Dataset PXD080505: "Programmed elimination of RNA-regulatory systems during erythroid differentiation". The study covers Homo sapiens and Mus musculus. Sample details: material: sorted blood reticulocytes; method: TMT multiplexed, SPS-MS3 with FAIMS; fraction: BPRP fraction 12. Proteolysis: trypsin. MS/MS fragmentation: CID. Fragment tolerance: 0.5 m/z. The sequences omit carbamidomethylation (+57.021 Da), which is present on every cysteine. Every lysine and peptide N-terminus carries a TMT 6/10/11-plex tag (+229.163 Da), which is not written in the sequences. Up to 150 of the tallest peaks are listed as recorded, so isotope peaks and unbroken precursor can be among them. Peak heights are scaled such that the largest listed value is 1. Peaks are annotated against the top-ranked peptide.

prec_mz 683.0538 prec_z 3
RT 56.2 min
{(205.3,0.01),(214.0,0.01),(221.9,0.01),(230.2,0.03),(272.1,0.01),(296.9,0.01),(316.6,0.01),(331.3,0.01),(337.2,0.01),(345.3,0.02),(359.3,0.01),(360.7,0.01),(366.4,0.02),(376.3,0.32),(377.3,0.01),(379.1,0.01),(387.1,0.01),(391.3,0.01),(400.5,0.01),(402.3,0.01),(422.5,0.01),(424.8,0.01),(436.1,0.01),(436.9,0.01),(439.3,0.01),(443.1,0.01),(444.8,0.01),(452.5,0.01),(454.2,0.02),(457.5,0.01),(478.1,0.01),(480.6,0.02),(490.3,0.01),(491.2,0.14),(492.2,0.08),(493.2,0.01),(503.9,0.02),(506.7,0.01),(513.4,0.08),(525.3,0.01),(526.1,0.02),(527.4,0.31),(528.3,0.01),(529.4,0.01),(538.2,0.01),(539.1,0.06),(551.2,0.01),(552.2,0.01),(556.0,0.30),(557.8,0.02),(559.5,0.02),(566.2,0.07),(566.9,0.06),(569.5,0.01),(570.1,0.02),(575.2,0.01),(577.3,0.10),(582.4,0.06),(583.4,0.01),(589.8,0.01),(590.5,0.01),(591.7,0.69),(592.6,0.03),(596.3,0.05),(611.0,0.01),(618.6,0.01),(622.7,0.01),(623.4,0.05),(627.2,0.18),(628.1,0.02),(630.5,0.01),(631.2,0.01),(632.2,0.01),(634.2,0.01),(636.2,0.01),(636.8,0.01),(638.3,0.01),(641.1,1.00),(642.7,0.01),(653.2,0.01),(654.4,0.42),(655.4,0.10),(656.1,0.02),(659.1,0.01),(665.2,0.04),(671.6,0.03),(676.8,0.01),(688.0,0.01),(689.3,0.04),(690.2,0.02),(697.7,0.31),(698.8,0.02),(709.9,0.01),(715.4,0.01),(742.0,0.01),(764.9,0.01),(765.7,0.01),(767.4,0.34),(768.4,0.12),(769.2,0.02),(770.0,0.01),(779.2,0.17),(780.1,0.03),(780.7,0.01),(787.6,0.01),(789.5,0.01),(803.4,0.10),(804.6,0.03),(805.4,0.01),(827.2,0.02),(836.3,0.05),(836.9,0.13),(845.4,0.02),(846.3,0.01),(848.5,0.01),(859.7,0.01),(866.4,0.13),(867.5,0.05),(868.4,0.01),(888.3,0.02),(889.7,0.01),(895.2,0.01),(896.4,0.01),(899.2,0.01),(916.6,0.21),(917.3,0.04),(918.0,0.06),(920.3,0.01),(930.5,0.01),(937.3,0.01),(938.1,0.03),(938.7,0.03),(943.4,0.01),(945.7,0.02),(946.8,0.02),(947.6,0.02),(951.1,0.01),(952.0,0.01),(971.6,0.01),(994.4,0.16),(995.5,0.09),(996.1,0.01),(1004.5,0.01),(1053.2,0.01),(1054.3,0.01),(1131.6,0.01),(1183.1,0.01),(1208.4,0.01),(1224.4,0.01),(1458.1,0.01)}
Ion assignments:
376.3,y1
491.2,y2
654.4,y3
767.4,y4
866.4,y5
994.4,y7
566.2,y8^2
689.3,b4
803.4,b5
916.6,b6
527.4,b7^2
556.0,b8^2
591.7,b9^2
641.1,b10^2
697.7,b11^2
779.2,b12^2
836.9,b13^2
582.4,b9-18^2
377.3,y1 M+1
655.4,y3 M+1
690.2,b4 M+1
768.4,y4 M+1
804.6,b5 M+1
867.5,y5 M+1
995.5,y7 M+1
Best candidate: CSIVNIHGAVLYDK
Estimated probability: 99%
Competing matches: none in contention
PTMs: only the fixed ones
Molecular formula: C86[13C]8H153N21[15N]2O25S
Explained intensity: 72%
Backbone bonds with an ion: 10 of 13
Organism: Mus musculus
Precursor neutral mass: 2046.140 Da
Residues whose order the peaks leave open: C1-V4